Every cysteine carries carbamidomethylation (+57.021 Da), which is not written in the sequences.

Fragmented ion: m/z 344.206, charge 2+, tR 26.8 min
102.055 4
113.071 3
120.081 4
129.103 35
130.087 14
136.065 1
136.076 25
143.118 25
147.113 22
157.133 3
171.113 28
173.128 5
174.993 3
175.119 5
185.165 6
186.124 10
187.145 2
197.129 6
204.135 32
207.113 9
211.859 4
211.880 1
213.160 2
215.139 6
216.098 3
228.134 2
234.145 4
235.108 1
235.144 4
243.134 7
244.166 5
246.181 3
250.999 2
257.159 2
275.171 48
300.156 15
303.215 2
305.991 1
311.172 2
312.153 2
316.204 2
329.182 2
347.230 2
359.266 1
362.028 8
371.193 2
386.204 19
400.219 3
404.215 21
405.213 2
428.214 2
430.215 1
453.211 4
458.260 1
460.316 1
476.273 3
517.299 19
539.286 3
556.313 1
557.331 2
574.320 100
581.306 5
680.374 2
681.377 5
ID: LGLEAGK (confidence 99%)
Modified residues: none
Theoretical neutral mass: 686.3963 Da
Explained intensity: 72%
Cleavages seen: 6 of 6
Organism: Clostridioides difficile
Measured neutral mass: 686.397 Da
Order not shown by the fragments: none
Assignments:
y1	147.113
y2	204.135
y3	275.171
y4	404.215
y5	517.299
y6	574.320
b2	171.113
y1-H2O	129.103
y1-NH3	130.087
y2-H2O	186.124
y3-H2O	257.159
y4-H2O	386.204
y6-H2O	556.313
a2	143.118
int(LE-CO)	215.139
int(LE)	243.134
int(GLE)	300.156
int(GLEA)	371.193
immonium E	102.055

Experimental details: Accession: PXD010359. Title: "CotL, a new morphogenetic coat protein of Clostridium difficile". The sample was obtained from Clostridioides difficile 630. Recorded for this sample: strain: 630; material: spores; extract: total spore proteins, urea 8 M. Protease for the digest: trypsin. Note that the data were acquired on Q Exactive HF with HCD fragmentation.